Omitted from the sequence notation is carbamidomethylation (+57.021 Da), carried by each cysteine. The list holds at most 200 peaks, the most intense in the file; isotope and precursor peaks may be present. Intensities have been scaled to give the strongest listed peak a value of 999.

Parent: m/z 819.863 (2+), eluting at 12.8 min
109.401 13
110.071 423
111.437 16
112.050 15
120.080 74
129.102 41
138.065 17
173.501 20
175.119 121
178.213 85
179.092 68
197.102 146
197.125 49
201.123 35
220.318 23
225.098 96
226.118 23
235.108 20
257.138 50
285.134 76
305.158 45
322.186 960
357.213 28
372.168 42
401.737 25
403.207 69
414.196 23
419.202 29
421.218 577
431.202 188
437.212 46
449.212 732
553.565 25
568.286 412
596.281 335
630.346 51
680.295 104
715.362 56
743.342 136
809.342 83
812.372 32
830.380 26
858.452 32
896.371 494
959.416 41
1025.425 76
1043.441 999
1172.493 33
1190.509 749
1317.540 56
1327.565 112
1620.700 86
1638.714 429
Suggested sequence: [-17.0265]-QISHFFSENEDFR
Conf.: 99%
Modified residues: cyclisation to pyroglutamate on the N-terminus; Elemental formula: C74H99N19O24; Monoisotopic mass: 1637.7110 Da; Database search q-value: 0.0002; Observed mass: 1637.711 Da; Stretches of unproven order: Q1-S3, N9-E10
Explained peaks: 110.071 immonium H | 120.080 immonium F | 175.119 y1 | 197.102 internal-SH-CO | 197.125 a2 | 201.123 internal-IS | 225.098 internal-SH | 235.108 internal-FS | 257.138 internal-HF-CO | 285.134 internal-HF | 305.158 y2-NH3 | 322.186 y2 | 372.168 internal-SHF | 419.202 y3-H2O | 421.218 a4 | 431.202 b4-H2O | 437.212 y3 | 449.212 b4 | 568.286 a5 | 596.281 b5 | 680.295 y5 | 743.342 b6 | 809.342 y6 | 812.372 b7-H2O | 830.380 b7 | 896.371 y7 | 959.416 b8 | 1025.425 y8-H2O | 1043.441 y8 | 1172.493 y9-H2O | 1190.509 y9 | 1317.540 b11 | 1327.565 y10 | 1638.714 parent

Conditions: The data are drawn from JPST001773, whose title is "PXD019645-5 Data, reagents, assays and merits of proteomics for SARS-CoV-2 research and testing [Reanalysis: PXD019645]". The peptides result from digestion with trypsin. The peptides were measured on Orbitrap Fusion Lumos.